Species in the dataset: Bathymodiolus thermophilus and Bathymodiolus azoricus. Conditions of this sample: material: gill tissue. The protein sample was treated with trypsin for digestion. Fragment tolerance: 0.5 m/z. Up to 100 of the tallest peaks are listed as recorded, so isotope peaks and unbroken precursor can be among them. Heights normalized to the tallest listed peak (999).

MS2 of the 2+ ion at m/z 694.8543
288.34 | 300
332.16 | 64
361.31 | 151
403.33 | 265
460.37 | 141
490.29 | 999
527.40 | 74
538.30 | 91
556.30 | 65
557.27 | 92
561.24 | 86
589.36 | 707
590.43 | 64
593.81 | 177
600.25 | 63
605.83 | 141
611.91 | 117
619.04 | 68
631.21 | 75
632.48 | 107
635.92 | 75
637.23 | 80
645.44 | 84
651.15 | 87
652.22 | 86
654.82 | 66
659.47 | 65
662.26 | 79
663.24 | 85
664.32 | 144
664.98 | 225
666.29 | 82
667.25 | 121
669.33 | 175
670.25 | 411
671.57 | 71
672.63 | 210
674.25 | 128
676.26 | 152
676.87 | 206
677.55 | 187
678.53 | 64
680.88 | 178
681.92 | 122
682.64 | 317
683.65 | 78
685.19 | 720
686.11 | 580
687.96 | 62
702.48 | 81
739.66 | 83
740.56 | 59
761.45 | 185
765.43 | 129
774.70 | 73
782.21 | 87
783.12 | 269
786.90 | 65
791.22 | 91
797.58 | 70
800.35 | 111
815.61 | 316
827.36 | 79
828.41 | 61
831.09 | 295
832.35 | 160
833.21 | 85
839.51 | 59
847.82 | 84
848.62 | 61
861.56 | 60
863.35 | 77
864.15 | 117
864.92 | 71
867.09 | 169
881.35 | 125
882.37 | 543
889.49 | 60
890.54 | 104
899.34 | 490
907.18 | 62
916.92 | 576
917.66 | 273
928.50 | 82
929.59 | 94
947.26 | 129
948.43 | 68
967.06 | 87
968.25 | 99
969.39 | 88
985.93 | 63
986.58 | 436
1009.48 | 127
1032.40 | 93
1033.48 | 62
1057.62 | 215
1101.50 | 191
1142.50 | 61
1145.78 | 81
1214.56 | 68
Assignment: SDEAGNLLVSDLR, secure
Modified residues: none
Chemical formula: C57H97N17O23
Precursor error: -0.2 ppm
Intensity explained: 34%
Backbone bonds with an ion: 11 of 12
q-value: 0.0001
Neutral mass: 1387.694 Da
Stretches of unproven order: S1-D2
Fragment ions: 288.34 = y2 | 403.33 = y3 | 490.29 = y4 | 589.36 = y5 | 702.48 = y6 | 815.61 = y7 | 929.59 = y8 | 986.58 = y9 | 1057.62 = y10 | 593.81 = y11++ | 332.16 = b3 | 460.37 = b5 | 800.35 = b8 | 899.34 = b9 | 1101.50 = b11 | 1214.56 = b12 | 797.58 = y7-H2O | 556.30 = b6-H2O | 557.27 = b6-NH3 | 669.33 = b7-H2O | 670.25 = b7-NH3 | 590.43 = y5 13C